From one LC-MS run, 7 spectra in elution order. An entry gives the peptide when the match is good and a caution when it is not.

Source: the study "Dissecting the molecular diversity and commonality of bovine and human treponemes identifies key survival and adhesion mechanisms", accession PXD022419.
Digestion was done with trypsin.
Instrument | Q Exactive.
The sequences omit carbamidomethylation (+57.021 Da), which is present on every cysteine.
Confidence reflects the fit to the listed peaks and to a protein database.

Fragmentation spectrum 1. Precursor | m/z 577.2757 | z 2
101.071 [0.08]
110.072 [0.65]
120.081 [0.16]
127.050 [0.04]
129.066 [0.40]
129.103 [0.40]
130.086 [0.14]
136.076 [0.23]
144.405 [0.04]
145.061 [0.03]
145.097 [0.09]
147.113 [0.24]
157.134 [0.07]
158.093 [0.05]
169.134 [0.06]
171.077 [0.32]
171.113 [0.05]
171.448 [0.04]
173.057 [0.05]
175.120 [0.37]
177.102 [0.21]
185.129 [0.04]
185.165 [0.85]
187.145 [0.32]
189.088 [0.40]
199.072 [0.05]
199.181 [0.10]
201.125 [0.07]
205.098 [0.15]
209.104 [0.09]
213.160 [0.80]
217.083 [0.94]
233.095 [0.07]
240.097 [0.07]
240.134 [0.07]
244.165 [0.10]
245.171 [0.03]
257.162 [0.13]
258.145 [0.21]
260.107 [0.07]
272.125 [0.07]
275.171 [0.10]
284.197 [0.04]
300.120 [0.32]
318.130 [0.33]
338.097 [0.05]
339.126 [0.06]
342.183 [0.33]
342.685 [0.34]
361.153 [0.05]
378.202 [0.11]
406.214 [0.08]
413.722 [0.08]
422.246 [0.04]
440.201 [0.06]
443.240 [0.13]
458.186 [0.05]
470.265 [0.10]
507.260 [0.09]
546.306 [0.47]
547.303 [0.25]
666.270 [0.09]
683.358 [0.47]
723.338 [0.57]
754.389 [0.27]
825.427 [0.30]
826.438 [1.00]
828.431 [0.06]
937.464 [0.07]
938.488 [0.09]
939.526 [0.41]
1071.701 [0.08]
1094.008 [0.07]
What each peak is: {"101.071": "immonium Q", "129.103": "y_1-H2O", "130.086": "y_1-NH3", "147.113": "y_1", "189.088": "a_2", "199.072": "b_2-H2O", "217.083": "b_2", "257.162": "y_2-H2O", "258.145": "y_2-NH3", "275.171": "y_2", "300.120": "b_3-H2O", "318.130": "b_3", "361.153": "internal TMQ", "406.214": "y_3", "507.260": "y_4", "723.338": "y_6", "937.464": "y_8"}
Best hit: TDTISETMQK [secure, 99%]
Molecular formula: C46H80N12O20S | Calculated monoisotopic mass: 1152.5333 Da | Share of listed intensity explained: 28% | Cleavages seen: 7 of 9 | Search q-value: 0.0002 | Residues the ladder does not order: T1-D2, S5-E6

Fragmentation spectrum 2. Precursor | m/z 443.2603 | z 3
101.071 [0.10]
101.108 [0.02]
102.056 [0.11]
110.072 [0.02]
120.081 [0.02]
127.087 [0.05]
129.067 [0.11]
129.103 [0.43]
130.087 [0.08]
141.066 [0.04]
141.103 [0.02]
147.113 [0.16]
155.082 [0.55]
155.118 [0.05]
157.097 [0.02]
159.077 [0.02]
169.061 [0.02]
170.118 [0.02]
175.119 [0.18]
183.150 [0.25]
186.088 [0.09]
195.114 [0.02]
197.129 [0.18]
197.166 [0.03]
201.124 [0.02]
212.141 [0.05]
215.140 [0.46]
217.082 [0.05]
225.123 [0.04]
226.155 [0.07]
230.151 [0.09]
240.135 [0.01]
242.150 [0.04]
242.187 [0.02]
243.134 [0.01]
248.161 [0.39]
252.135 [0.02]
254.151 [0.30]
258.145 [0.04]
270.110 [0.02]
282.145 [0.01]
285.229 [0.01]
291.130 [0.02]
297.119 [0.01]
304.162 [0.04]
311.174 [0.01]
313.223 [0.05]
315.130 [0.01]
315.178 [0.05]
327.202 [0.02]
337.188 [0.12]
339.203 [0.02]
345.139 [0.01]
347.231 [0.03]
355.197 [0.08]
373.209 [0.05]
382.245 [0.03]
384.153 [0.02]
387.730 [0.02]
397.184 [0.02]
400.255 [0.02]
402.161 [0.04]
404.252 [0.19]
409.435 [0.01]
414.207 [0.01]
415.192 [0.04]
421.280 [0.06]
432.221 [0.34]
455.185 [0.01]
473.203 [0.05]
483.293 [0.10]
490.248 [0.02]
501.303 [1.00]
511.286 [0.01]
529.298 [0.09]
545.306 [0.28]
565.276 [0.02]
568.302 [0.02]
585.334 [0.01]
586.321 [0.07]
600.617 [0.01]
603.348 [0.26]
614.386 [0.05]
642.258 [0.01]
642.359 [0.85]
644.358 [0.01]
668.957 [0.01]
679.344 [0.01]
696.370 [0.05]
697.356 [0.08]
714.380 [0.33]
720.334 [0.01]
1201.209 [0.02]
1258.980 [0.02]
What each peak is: {"101.071": "immonium Q", "101.108": "a_1", "102.056": "immonium E", "129.103": "y_1-H2O", "130.087": "y_1-NH3", "147.113": "y_1", "230.151": "y_2-H2O", "240.135": "internal GVT-H2O", "242.150": "y_5-H2O²⁺", "242.187": "b_2", "248.161": "y_2", "254.151": "internal PGV", "258.145": "internal GVT", "285.229": "a_3", "297.119": "internal EGQ-H2O", "313.223": "b_3", "315.130": "internal EGQ", "339.203": "internal QIP", "345.139": "internal ASEG", "347.231": "y_3", "355.197": "internal PGVT", "382.245": "b_4-H2O", "400.255": "b_4", "402.161": "internal SEGQ", "404.252": "y_4", "483.293": "y_5-H2O", "501.303": "y_5", "511.286": "b_5-H2O", "529.298": "b_5", "568.302": "b_6-H2O", "586.321": "b_6", "614.386": "y_6", "696.370": "b_7-H2O", "697.356": "b_7-NH3", "714.380": "b_7"}
Best hit: KLASEGQIPGVTK [uncertain, 50%] or KLASEGQLPGVTK [uncertain, 50%]
These differ only by I and L, which have the same mass.

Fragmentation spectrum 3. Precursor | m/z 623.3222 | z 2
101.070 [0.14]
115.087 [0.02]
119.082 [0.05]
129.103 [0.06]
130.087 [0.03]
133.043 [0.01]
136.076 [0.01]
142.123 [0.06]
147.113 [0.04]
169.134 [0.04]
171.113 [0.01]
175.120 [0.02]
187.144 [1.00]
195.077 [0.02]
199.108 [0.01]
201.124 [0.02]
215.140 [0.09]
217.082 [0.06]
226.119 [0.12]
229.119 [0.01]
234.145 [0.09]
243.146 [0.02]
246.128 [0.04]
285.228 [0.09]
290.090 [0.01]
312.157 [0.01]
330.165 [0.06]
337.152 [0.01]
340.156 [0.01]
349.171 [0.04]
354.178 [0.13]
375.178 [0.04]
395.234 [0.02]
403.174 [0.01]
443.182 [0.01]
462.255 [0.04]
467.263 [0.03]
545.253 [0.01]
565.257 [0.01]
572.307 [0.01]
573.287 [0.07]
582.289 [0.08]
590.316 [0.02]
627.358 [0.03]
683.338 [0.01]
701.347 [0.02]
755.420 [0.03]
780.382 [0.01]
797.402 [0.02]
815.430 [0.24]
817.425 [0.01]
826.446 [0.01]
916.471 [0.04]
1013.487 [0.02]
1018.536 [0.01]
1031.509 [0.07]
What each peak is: {"101.070": "immonium Q", "129.103": "y_1-H2O", "130.087": "y_1-NH3", "147.113": "y_1", "171.113": "internal TP-CO", "187.144": "a_2", "199.108": "internal TP", "201.124": "internal ID-CO", "215.140": "b_2", "217.082": "internal DT", "226.119": "internal PQ", "229.119": "internal ID", "234.145": "y_2", "312.157": "b_3-H2O", "330.165": "b_3", "349.171": "y_3", "354.178": "internal PQQ", "462.255": "y_4", "467.263": "internal PQQL", "572.307": "y_5-H2O", "573.287": "y_5-NH3", "582.289": "internal PQQLD", "590.316": "y_5", "701.347": "y_6-NH3", "797.402": "y_7-H2O", "815.430": "y_7", "916.471": "y_8", "1013.487": "y_9-H2O", "1031.509": "y_9"}
Best hit: TIDTPQQLDSK [secure, 99%]
Molecular formula: C52H88N14O21 | Calculated monoisotopic mass: 1244.6248 Da | Share of listed intensity explained: 80% | Cleavages seen: 8 of 10 | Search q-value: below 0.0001 | Protein match: Uncharacterized protein (FUT82_15435, A0A0B7GUU1) | Residues the ladder does not order: T1-I2, P5-Q6

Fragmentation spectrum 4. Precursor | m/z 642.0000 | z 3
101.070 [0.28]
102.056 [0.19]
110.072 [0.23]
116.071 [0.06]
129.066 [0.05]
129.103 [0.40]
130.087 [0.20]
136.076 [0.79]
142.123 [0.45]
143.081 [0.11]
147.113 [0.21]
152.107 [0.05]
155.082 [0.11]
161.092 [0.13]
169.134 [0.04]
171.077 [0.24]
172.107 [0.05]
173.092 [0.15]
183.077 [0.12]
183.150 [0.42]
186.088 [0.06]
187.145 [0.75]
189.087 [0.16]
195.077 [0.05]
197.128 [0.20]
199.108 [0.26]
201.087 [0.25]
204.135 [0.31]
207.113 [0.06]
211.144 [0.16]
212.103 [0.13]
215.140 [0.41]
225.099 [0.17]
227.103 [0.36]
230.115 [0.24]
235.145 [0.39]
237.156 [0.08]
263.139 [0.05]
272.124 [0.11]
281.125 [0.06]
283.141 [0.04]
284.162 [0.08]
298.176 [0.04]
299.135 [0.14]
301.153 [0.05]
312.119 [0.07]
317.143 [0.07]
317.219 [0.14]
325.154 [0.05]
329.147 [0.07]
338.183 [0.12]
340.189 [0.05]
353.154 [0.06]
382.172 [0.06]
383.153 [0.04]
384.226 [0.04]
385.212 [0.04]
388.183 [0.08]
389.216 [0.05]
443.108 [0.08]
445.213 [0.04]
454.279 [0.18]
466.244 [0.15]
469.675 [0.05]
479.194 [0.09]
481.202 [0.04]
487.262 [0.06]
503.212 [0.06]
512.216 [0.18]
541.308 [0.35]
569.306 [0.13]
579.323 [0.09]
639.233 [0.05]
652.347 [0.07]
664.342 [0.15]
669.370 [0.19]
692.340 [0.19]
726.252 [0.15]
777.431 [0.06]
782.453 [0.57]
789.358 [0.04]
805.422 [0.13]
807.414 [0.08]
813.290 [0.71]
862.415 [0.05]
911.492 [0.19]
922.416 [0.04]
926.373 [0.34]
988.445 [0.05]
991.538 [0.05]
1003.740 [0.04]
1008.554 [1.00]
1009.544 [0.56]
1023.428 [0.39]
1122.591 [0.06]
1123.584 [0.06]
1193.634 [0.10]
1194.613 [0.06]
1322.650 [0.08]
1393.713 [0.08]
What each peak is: {"101.070": "immonium Q", "102.056": "immonium E", "110.072": "immonium H", "129.103": "y_1-H2O", "130.087": "y_1-NH3", "147.113": "y_1", "187.145": "a_2", "197.128": "b_2-H2O", "204.135": "y_2", "215.140": "b_2", "272.124": "internal AEA", "283.141": "internal ANP", "284.162": "b_3-H2O", "301.153": "internal TQA", "317.219": "y_3", "329.147": "internal QAE", "338.183": "internal SHI", "340.189": "internal PEL", "385.212": "b_4-H2O", "388.183": "internal STQA", "454.279": "y_4", "466.244": "internal LQSH", "541.308": "y_5", "652.347": "y_6-NH3", "669.370": "y_6", "692.340": "internal PELQSH", "782.453": "y_7", "911.492": "y_8", "1008.554": "y_9", "1122.591": "y_10", "1123.584": "y_10 iso1", "1193.634": "y_11", "1393.713": "y_13"}
Best hit: ITSTQAEANPELQSHIGK [secure, 99%]
Molecular formula: C81H134N24O30 | Calculated monoisotopic mass: 1922.9698 Da | Share of listed intensity explained: 42% | Cleavages seen: 13 of 17 | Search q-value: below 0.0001 | Protein match: tRNA uridine 5-carboxymethylaminomethyl modification enzyme MnmG (mnmG, A0A0B7H0N6) | Residues the ladder does not order: I1-T2, S3-Q5, A6-E7

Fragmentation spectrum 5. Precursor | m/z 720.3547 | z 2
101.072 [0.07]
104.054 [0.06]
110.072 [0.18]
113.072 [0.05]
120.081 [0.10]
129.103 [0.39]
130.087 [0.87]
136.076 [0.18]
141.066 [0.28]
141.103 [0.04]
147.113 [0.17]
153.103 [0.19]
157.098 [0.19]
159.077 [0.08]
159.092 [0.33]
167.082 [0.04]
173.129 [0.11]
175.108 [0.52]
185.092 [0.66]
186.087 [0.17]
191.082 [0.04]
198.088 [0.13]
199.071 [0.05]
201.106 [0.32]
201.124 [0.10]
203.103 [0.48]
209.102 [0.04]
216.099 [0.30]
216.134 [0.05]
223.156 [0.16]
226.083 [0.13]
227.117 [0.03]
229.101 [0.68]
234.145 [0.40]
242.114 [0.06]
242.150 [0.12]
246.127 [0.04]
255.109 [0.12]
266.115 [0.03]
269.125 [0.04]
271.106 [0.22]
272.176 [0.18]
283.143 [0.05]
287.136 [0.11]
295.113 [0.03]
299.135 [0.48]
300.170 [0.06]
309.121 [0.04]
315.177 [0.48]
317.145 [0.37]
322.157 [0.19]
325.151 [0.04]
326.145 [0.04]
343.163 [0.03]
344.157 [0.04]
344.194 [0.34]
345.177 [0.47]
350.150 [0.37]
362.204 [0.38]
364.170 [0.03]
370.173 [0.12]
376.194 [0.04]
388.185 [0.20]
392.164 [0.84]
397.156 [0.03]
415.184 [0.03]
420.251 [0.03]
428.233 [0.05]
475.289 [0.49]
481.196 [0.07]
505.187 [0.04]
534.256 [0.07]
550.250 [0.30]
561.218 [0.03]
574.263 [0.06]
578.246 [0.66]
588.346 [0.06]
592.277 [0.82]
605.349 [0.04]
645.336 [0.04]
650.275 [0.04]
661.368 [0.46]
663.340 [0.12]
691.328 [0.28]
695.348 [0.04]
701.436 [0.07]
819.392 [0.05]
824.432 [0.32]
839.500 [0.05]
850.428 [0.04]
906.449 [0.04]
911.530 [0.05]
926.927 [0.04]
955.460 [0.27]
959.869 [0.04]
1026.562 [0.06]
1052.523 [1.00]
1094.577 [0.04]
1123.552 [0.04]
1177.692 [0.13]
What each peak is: {"101.072": "immonium Q", "104.054": "immonium M", "129.103": "y_1-H2O", "130.087": "y_1-NH3", "136.076": "immonium Y", "147.113": "y_1", "159.092": "immonium W", "175.108": "a_2", "185.092": "b_2-H2O", "186.087": "internal NA", "198.088": "internal TN-H2O", "201.106": "internal PM-CO", "203.103": "b_2", "216.099": "internal TN", "216.134": "y_2-H2O", "229.101": "internal PM", "234.145": "y_2", "242.150": "internal IQ", "269.125": "internal TNA-H2O", "272.176": "internal WI-CO", "283.143": "internal NAP", "287.136": "internal TNA", "295.113": "internal MY", "299.135": "b_3-H2O", "300.170": "internal WI", "317.145": "b_3", "322.157": "internal YW-CO", "344.194": "y_3-H2O", "345.177": "y_3-NH3", "350.150": "internal YW", "362.204": "y_3", "370.173": "b_4-H2O", "388.185": "b_4", "392.164": "internal PMY", "428.233": "internal WIQ", "475.289": "y_4", "578.246": "internal PMYW", "661.368": "y_5", "691.328": "internal PMYWI", "819.392": "internal PMYWIQ", "824.432": "y_6", "1052.523": "y_8", "1123.552": "y_9"}
Best hit: TTNAPMYWIQSK [secure, 99%]
Molecular formula: C65H98N16O19S | Calculated monoisotopic mass: 1438.6915 Da | Share of listed intensity explained: 70% | Cleavages seen: 9 of 11 | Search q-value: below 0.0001 | Residues the ladder does not order: P5-M6

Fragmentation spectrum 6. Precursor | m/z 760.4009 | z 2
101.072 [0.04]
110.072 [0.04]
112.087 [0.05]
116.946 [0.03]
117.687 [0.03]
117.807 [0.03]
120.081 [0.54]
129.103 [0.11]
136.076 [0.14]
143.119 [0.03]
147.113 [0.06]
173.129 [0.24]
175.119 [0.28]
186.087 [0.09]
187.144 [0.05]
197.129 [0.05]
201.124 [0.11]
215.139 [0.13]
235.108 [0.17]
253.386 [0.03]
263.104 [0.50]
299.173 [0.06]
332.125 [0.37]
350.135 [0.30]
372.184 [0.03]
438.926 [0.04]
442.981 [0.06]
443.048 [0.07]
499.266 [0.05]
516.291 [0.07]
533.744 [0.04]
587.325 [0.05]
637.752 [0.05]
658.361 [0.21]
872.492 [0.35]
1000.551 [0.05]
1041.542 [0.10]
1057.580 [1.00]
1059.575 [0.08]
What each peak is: {"101.072": "immonium Q", "112.087": "immonium R-NH3", "120.081": "immonium F", "173.129": "internal SI-CO", "175.119": "y_1", "186.087": "internal GQ", "187.144": "internal LT-CO", "197.129": "internal LT-H2O", "201.124": "internal SI", "215.139": "internal LT", "235.108": "a_2", "263.104": "b_2", "299.173": "internal IGQ", "332.125": "b_3-H2O", "350.135": "b_3", "499.266": "y_4-NH3", "516.291": "y_4", "587.325": "y_5", "658.361": "y_6", "872.492": "y_8", "1000.551": "y_9", "1057.580": "y_10"}
Best hit: FDSIGQLTAANNLR [secure, 99%]
Molecular formula: C65H106N20O22 | Calculated monoisotopic mass: 1518.7791 Da | Share of listed intensity explained: 83% | Cleavages seen: 9 of 13 | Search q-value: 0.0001 | Protein match: FAD synthase (FUT82_02985, A0A0B7GWF4) | Residues the ladder does not order: F1-D2, L7-T8, N11-L13

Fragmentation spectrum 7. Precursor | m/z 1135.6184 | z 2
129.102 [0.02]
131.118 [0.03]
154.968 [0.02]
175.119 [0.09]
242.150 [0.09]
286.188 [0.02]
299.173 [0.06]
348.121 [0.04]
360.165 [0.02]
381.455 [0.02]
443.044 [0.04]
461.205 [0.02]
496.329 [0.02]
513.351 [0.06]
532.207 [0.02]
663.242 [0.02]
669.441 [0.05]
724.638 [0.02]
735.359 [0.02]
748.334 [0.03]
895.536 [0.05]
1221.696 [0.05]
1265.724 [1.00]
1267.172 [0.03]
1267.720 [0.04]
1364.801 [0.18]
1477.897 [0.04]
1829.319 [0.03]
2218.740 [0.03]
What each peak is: {"175.119": "y_1", "242.150": "b_2", "286.188": "y_2-NH3", "299.173": "b_3", "348.121": "internal TDM", "461.205": "internal TDMI", "496.329": "y_4-NH3", "513.351": "y_4", "669.441": "y_6", "895.536": "y_8", "1265.724": "y_12", "1364.801": "y_13"}
Best hit: LQGFTDMIVPATTPEGVPIKR [probable, 90%]
Molecular formula: C102H168N26O30S | Calculated monoisotopic mass: 2269.2140 Da | Share of listed intensity explained: 78% | Cleavages seen: 8 of 20 | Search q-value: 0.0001 | Protein match: Leucine-rich repeat domain-containing protein (FUT82_03380, A0A0B7GWD2) | Residues the ladder does not order: L1-Q2, F4-I8, P10-T13, P14-E15, G16-V17, P18-K20